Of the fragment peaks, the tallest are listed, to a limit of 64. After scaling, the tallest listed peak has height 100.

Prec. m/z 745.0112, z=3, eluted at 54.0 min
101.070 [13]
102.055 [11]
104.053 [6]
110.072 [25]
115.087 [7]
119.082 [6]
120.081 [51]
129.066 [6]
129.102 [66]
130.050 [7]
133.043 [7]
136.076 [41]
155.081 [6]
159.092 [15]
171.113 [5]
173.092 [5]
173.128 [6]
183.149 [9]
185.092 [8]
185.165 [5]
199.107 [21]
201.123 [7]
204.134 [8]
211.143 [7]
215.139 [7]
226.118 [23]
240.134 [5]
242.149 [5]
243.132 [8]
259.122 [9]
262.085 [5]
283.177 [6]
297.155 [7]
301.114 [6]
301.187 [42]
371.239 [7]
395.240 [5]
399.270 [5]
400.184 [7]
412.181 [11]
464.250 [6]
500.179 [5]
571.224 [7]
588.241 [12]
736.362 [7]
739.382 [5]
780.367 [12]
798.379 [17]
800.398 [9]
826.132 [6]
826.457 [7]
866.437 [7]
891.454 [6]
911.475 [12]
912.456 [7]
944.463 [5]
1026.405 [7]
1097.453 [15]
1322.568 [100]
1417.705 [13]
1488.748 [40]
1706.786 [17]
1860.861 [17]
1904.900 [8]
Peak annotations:
y2 +GK: 204.13
y3 +P: 301.19
y4 +Y: 464.25
y10: 1097.45
y12 +PQ: 1322.57
b5: 588.24
b7 +PL: 798.38
b8 +L: 911.48
y1-H2O: 129.10
y3-H2O: 283.18
b4-NH3: 500.18
b5-NH3: 571.22
b7-H2O: 780.37
a1: 101.07
int PQA: 297.16
int PQAD: 412.18
imm(E): 102.06
imm(C(cam)): 133.04
imm(Y): 136.08
Call: QC[Carbamidomethyl]LDAPLLPQADC[Carbamidomethyl]EASYPGK 90%
Molecular formula: C95H149N25O33S2 | Precursor mass error: -3.3 ppm | Intensity explained: 47% | Backbone bonds with an ion: 7 of 19 | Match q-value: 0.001 | Order taken from the database: Q1-A5, P6-L7, P9-Q10, A11-S16, G19-K20

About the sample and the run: Taxon: Mus musculus. Experimental condition: extract: 80% acetonitrile supernatant, HLB solid phase extraction, reduced and alkylated peptides. Digestion: none; peptides measured without protease treatment. Instrument of acquisition: Q Exactive.